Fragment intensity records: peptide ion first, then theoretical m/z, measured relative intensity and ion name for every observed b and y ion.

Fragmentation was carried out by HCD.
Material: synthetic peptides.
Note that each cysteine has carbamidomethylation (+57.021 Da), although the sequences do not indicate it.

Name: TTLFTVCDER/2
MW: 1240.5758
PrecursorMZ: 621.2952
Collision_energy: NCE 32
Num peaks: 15
175.119 3 y1
203.103 27 b2
304.162 35 y2
316.187 8 b3
390.171 1 y6²⁺
419.188 4 y3
463.255 2 b4
463.705 2 y7²⁺
564.303 1 b5
579.219 26 y4
678.288 32 y5
779.335 90 y6
926.404 100 y7
1039.488 48 y8
1140.535 2 y9

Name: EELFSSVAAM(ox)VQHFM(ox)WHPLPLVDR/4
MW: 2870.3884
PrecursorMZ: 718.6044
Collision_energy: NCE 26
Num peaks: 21
175.119 8 y1
259.092 34 b2
372.177 12 b3
599.351 9 y5
670.334 7 y16³⁺
694.013 35 y17³⁺
713.869 2 y11²⁺
727.036 25 y18³⁺
756.047 49 y19³⁺
782.398 6 y12²⁺
785.057 100 y20³⁺
809.488 24 y7
828.401 3 b21³⁺
834.080 47 y21³⁺
846.427 6 y13²⁺
871.775 21 y22³⁺
895.962 6 y14²⁺
969.479 3 y15²⁺
1004.998 7 y16²⁺
1040.516 12 y17²⁺
1090.051 3 y18²⁺

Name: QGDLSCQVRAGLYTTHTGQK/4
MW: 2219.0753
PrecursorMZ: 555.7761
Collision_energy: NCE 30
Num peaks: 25
147.113 25 y1
186.087 5 b2
285.653 14 y5²⁺
301.114 3 b3
332.193 12 y3
386.701 6 y7²⁺
433.241 24 y4
477.928 5 y13³⁺
520.615 11 y14³⁺
553.285 4 y10²⁺
570.299 20 y5
573.958 48 y15³⁺
602.969 100 y16³⁺
640.663 11 y17³⁺
643.320 12 b12²⁺
666.855 6 y12²⁺
671.347 24 y6
691.997 6 b19³⁺
698.013 4 y19³⁺
716.389 23 y13²⁺
772.395 35 y7
780.418 26 y14²⁺
860.433 16 y15²⁺
903.949 29 y16²⁺
935.458 13 y8

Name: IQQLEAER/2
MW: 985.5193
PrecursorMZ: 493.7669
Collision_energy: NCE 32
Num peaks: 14
175.119 13 y1
242.150 30 b2
304.162 4 y2
309.166 2 y5²⁺
370.208 8 b3
373.196 1 y6²⁺
375.199 21 y3
437.225 2 y7²⁺
483.293 1 b4
504.241 25 y4
612.335 1 b5
617.325 41 y5
745.384 100 y6
873.442 14 y7

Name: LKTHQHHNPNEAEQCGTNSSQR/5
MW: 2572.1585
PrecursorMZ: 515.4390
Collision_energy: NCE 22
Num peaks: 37
175.119 5 y1
239.124 6 y4²⁺
242.186 3 b2
296.146 14 y5²⁺
303.178 9 y2
304.679 2 b5²⁺
332.842 3 b8³⁺
346.670 9 y6²⁺
375.180 2 y7²⁺
390.210 34 y3
403.207 29 b10³⁺
441.738 5 b7²⁺
446.222 100 b11³⁺
469.901 67 b12³⁺
477.242 64 y4
480.293 2 b4
498.760 50 b8²⁺
512.915 67 b13³⁺
555.601 48 b14³⁺
583.746 6 y10²⁺
591.284 93 y5
604.308 15 b10²⁺
608.945 12 b15³⁺
610.259 20 y16³⁺
619.265 2 y11²⁺
627.952 17 b16³⁺
661.634 8 b17³⁺
668.829 43 b11²⁺
692.332 19 y6
699.649 3 b18³⁺
704.347 28 b12²⁺
749.354 17 y7
768.869 25 b13²⁺
832.898 12 b14²⁺
909.384 3 y8
912.913 1 b15²⁺
941.424 2 b16²⁺

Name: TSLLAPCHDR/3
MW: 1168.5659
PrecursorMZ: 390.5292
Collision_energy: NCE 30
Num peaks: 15
175.119 21 y1
189.087 15 b2
214.106 2 y3²⁺
290.146 6 y2
294.121 6 y4²⁺
302.171 2 b3
342.648 100 y5²⁺
378.166 30 y6²⁺
427.205 21 y3
434.708 3 y7²⁺
491.250 1 y8²⁺
587.235 25 y4
684.288 80 y5
755.325 32 y6
868.409 10 y7

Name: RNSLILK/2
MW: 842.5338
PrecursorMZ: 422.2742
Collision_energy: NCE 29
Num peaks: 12
147.113 45 y1
236.137 3 b4²⁺
260.197 26 y2
271.151 1 b2
292.679 1 b5²⁺
358.183 6 b3
373.281 2 y3
471.267 43 b4
486.365 1 y4
584.352 100 b5
687.440 1 y6
697.436 44 b6

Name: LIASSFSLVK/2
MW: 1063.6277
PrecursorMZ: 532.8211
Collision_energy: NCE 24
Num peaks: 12
147.113 11 y1
227.175 72 b2
298.213 10 b3
385.245 3 b4
446.297 2 y4
476.279 4 y9²⁺
593.366 5 y5
680.398 8 y6
706.377 9 b7
767.430 16 y7
838.467 100 y8
951.551 6 y9

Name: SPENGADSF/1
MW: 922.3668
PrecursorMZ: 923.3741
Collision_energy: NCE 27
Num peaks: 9
185.092 13 b2
314.135 16 b3
428.178 31 b4
485.199 27 b5
556.236 49 b6
610.247 23 y6
671.263 100 b7
758.295 42 b8
836.342 29 y8